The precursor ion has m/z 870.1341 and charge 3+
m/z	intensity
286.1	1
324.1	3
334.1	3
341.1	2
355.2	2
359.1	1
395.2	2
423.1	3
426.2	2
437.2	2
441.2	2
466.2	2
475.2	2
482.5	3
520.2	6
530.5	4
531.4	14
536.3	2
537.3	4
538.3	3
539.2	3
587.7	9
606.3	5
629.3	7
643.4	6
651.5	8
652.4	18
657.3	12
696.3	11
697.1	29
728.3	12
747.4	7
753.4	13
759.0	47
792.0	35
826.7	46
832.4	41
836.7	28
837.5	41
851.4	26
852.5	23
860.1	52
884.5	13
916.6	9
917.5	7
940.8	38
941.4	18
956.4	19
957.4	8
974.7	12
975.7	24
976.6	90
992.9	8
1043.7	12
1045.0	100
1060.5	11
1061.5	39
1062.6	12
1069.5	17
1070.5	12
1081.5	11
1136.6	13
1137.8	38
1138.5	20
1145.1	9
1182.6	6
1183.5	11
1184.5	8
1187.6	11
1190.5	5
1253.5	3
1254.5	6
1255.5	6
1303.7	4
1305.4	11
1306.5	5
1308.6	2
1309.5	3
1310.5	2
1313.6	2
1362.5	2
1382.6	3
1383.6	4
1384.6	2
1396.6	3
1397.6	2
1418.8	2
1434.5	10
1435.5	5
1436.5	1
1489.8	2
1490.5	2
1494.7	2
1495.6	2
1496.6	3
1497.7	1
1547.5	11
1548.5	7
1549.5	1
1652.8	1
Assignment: SFVWHALDYADELPK[Label:2H(4)]PEQLAIR[Label:13C(6)] (0.99)
PTMs: a SILAC label on K15 and a heavy SILAC label on R22
Molecular formula: C115[13C]6H176[2H]4N30O34
Intensity explained: 60%
Backbone bonds with an ion: 14 of 21
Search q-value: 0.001
Organism: Homo sapiens
Observed mass: 2607.380 Da
Order not fixed by the main ion series: S1-F2, P14-K15, P16-E17, Q18-R22
Matched peaks:
m/z 606.3: y5
m/z 832.4: y7
m/z 1061.5: y9
m/z 531.4: y9 2+
m/z 1303.7: y11
m/z 652.4: y11 2+
m/z 1418.8: y12
m/z 1489.8: y13
m/z 1652.8: y14
m/z 826.7: y14 2+
m/z 884.5: y15 2+
m/z 940.8: y16 2+
m/z 976.6: y17 2+
m/z 651.5: y17 3+
m/z 1045.0: y18 2+
m/z 697.1: y18 3+
m/z 1137.8: y19 2+
m/z 759.0: y19 3+
m/z 1187.6: y20 2+
m/z 792.0: y20 3+
m/z 334.1: b3
m/z 520.2: b4
m/z 657.3: b5
m/z 728.3: b6
m/z 956.4: b8
m/z 1190.5: b10
m/z 1305.4: b11
m/z 1434.5: b12
m/z 1547.5: b13
m/z 1043.7: y9-H2O
m/z 643.4: y11-H2O 2+
m/z 992.9: b17-H2O 2+
m/z 629.3: a5
m/z 957.4: b8 isotope
m/z 1062.6: y9 isotope
m/z 1306.5: b11 isotope
m/z 1435.5: b12 isotope
m/z 1548.5: b13 isotope

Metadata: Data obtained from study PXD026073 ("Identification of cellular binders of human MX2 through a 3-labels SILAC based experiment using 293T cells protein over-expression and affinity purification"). Sample: Homo sapiens. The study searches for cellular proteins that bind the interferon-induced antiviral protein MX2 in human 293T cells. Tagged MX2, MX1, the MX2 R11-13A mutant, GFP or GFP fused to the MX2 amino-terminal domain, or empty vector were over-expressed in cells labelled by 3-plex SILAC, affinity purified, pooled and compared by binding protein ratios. Experimental condition: strain: 293T; material: cell lysate; extract: streptavidin affinity purification. Digest: trypsin. Measured on LTQ Orbitrap Velos. Low-resolution MS/MS; allow 0.5 m/z on fragment masses.